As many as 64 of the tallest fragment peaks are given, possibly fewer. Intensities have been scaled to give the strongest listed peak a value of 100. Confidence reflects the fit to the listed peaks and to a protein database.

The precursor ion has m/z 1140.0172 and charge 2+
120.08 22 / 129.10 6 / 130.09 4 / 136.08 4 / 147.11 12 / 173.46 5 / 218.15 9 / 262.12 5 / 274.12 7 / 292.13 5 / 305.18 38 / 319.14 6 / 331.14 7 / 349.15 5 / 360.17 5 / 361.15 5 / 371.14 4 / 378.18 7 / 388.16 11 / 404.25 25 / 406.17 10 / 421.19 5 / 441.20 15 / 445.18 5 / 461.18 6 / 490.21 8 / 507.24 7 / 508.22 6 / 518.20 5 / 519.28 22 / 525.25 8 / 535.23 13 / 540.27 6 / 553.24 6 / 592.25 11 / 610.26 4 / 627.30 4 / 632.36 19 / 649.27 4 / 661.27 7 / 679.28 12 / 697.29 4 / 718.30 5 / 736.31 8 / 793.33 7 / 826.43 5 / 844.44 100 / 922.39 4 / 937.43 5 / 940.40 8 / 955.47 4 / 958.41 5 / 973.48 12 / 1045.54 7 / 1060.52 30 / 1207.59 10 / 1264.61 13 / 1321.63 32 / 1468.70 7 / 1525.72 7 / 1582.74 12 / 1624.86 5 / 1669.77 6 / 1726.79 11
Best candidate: GGFGSFGSGGFGGFSEPDLDVSAK
Conf.: 99%
Intensity explained: 85%; Bonds covered: 20 of 23; Protein's organism: Sulfurospirillum multivorans
Matched peaks:
y8 844.44
y3 305.18
y13 1321.63
y10 1060.52
y4 404.25
immonium F 120.08
y5 519.28
y6 632.36
int(PDLD) 441.20
b6-H2O 535.23
y12 1264.61
b8-H2O 679.28
y9 973.48
y16 1582.74
y1 147.11
b7-H2O 592.25
b5-H2O 388.16
y18 1726.79
y11 1207.59
b5 406.17
y2 218.15
b11-H2O 940.40
a6 525.25
b9-H2O 736.31
y14 1468.70
y15 1525.72
b10-H2O 793.33
a5 378.18
int(FGS-H2O) 274.12
y1-H2O 129.10
b4 319.14
int(PDLDV) 540.27
y17 1669.77
b6 553.24
b3 262.12
int(FGS) 292.13
int(GFGS) 349.15
b11 958.41
y19²⁺ 937.43
y8-H2O 826.43
b7 610.26
b8 697.29
y9-H2O 955.47
int(PDLDVS) 627.30
y1-NH3 130.09

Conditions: Species listed for the study: Sulfurospirillum multivorans and Sulfurospirillum cavolei NBRC 109482. Sample conditions: material: cells; extract: crude extract, short SDS gel cleanup. The digest was prepared with trypsin. Note that the data were acquired on Orbitrap Fusion with HCD fragmentation.